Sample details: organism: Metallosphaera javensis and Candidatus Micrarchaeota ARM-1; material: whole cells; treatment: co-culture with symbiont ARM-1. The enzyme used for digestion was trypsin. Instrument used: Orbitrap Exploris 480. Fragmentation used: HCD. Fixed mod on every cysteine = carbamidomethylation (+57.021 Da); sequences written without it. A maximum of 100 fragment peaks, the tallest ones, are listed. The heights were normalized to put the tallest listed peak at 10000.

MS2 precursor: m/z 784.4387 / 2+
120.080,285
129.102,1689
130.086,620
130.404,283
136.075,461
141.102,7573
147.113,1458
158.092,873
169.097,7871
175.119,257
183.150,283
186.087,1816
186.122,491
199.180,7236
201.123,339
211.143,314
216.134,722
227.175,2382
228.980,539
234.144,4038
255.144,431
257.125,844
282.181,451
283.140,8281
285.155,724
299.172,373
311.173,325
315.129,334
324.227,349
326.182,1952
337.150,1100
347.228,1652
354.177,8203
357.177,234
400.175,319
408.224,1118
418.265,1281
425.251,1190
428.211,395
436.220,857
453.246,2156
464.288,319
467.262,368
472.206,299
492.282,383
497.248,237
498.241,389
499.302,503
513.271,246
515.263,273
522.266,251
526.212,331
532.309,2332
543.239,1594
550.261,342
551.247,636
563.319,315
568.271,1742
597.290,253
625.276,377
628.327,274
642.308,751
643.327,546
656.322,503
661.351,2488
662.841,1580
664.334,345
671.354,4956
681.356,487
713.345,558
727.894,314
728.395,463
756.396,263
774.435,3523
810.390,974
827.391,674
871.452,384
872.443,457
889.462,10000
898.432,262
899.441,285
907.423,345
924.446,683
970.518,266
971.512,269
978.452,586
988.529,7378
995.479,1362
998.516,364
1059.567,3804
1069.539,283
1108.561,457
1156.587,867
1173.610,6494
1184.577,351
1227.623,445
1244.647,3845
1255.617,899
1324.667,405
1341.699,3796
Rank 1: LLPANAVDLENALSK - 99%
Backbone bonds with an ion: 14 of 14
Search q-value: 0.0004
Observed mass: 1566.863 Da
Fragment annotation:
| m/z | ion |
|---|---|
| 147.113 | y1 |
| 234.144 | y2 |
| 347.228 | y3 |
| 418.265 | y4 |
| 532.309 | y5 |
| 661.351 | y6 |
| 774.435 | y7 |
| 889.462 | y8 |
| 988.529 | y9 |
| 1059.567 | y10 |
| 1173.610 | y11 |
| 1244.647 | y12 |
| 1341.699 | y13 |
| 671.354 | y13²⁺ |
| 727.894 | y14²⁺ |
| 227.175 | b2 |
| 324.227 | b3 |
| 129.102 | y1-H2O |
| 130.086 | y1-NH3 |
| 216.134 | y2-H2O |
| 871.452 | y8-H2O |
| 872.443 | y8-NH3 |
| 970.518 | y9-H2O |
| 971.512 | y9-NH3 |
| 1156.587 | y11-NH3 |
| 1227.623 | y12-NH3 |
| 1324.667 | y13-NH3 |
| 662.841 | y13-NH3²⁺ |
| 492.282 | b5-NH3 |
| 563.319 | b6-NH3 |
| 199.180 | a2 |
| 141.102 | PA-CO internal |
| 158.092 | AN-CO internal |
| 169.097 | PA internal |
| 183.150 | LP-CO internal |
| 186.087 | AN internal |
| 201.123 | LS internal |
| 211.143 | LP internal |
| 257.125 | ANA internal |
| 282.181 | LPA internal |
| 283.140 | PAN internal |
| 285.155 | NAV internal |
| 299.172 | NAL internal |
| 315.129 | ENA internal |
| 354.177 | PANA internal |
| 357.177 | LEN internal |
| 428.211 | LENA internal |
| 453.246 | PANAV internal |
| 472.206 | DLEN internal |
| 568.271 | PANAVD internal |
| 728.395 | y14²⁺ 13C |